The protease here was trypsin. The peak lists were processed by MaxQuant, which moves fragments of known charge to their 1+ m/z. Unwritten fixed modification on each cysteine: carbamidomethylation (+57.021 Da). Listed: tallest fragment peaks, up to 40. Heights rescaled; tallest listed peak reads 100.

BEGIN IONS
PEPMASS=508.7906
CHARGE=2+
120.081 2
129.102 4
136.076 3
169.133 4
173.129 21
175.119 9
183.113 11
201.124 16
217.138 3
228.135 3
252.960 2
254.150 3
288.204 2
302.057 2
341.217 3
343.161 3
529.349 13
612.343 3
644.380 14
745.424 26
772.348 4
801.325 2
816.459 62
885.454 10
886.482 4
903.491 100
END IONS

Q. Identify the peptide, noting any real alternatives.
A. ISATDQLLR (confidence 0.99)

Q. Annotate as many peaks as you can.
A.
m/z 903.491: y8
m/z 816.459: y7
m/z 745.424: y6
m/z 173.129: a2
m/z 201.124: b2
m/z 644.380: y5
m/z 529.349: y4
m/z 183.113: b2-H2O
m/z 175.119: y1
m/z 254.150: b3-H2O
m/z 288.204: y2

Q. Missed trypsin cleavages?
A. None.

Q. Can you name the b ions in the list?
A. b2.

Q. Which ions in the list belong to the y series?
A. y1, y2, y4, y5, y6, y7 and y8.